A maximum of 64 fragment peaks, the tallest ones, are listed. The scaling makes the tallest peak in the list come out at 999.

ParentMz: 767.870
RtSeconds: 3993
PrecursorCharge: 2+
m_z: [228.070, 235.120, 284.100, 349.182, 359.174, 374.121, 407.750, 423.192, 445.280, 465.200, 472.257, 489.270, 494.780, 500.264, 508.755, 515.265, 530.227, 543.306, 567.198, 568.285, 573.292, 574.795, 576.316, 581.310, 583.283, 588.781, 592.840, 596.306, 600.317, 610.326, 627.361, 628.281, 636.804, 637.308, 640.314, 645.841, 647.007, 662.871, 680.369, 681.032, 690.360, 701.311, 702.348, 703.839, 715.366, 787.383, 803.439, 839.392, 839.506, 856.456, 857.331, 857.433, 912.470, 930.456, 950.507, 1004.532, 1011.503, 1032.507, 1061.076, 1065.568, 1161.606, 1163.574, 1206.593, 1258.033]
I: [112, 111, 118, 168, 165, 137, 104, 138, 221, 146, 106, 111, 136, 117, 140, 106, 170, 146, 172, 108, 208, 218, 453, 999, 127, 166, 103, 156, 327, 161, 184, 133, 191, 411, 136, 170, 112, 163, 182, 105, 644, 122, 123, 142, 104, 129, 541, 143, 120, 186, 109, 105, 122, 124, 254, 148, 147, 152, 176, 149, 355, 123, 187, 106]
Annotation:
y4	445.280
y5	576.316
y6	690.360
y7	803.439
y8	950.507
y10	1161.606
y10 2+	581.310
y11 2+	645.841
b3	374.121
y11-NH3 2+	637.308
b5-H2O	567.198
int INM	359.174
int PNFI	472.257
Peptide candidates: {"EDEPNFINMANLK": 0.99}
Formula: C66H103N17O23S; Calculated monoisotopic mass: 1533.7133 Da; Precursor neutral mass: 1533.725 Da; Residues the ladder does not order: E1-D2, P4-N5, A10-K13

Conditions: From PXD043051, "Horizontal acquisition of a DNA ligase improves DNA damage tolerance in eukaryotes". Sampled organism(s): Adineta vaga. Recorded for this sample: material: whole animal soluble protein extract. The enzyme used for digestion was trypsin. Run on timsTOF Pro.